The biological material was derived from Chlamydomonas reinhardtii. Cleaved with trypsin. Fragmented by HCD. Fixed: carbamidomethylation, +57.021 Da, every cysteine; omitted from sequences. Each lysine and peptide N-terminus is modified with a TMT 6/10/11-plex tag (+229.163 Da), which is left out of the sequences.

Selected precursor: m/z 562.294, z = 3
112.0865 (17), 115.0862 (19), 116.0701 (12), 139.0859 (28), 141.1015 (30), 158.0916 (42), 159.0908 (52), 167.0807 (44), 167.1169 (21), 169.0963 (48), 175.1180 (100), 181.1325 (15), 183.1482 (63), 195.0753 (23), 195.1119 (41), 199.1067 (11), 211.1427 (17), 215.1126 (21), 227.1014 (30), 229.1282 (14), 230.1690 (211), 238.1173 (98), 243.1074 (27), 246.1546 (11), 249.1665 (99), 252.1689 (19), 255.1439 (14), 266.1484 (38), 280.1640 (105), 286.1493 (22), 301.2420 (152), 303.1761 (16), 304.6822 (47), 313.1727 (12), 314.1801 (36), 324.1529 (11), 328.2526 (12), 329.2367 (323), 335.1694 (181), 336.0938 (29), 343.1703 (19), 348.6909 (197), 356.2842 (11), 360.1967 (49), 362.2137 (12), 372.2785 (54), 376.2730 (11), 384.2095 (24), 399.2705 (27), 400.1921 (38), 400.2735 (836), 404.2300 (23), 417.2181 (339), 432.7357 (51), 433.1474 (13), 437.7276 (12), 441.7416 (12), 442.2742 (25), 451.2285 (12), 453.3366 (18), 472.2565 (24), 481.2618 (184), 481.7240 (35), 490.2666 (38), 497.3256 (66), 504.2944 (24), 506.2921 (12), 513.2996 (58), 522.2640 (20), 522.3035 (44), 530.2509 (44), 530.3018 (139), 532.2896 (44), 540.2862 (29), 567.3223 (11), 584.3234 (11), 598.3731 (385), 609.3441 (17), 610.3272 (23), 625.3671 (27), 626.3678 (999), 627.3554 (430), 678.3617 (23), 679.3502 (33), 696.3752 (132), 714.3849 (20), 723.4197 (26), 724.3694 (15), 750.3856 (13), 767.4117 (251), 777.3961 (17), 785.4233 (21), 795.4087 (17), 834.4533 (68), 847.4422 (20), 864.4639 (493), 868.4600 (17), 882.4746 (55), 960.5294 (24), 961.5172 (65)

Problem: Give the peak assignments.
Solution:
  626.3678 b4
  400.2735 b2
  864.4639 y10-H3PO4
  627.3554 y7
  598.3731 a4
  417.2181 y5
  329.2367 b1
  767.4117 y9-H3PO4
  230.1690 tag ion
  348.6909 y8-H3PO4++
  481.2618 y11-H3PO4++
  301.2420 a1
  530.3018 y6
  696.3752 y8-H3PO4
  175.1180 y1
  497.3256 b3
  961.5172 y11-H3PO4
  183.1482 internal PL-CO
  372.2785 a2
  432.7357 y10-H3PO4++
  360.1967 y4
  169.0963 internal AP
  530.2509 y11++
  158.0916 y1-NH3
  195.1119 internal PP
  266.1484 internal PPA
  400.1921 y5-NH3
  314.1801 y7++
  481.7240 y10++
  227.1014 internal PE
  141.1015 internal AP-CO
  336.0938 internal PAS[Phospho]
  243.1074 internal GGGA
  723.4197 b5
  960.5294 b8-H3PO4
  384.2095 y9-H3PO4++
  610.3272 y7-NH3
  286.1493 y3-NH3
  167.1169 internal PP-CO
  343.1703 y4-NH3
  211.1427 internal PL
  112.0865 imm(R-NH3)
  303.1761 y3
  229.1282 y2-NH3
  433.1474 internal PPAS[Phospho]
  324.1529 internal PEP
  199.1067 internal PE-CO
  246.1546 y2

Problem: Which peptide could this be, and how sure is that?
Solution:
* VAPEPPAS[Phospho]PLGGGAR - 0.99

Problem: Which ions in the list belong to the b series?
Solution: b1, b2, b3, b4 and b5.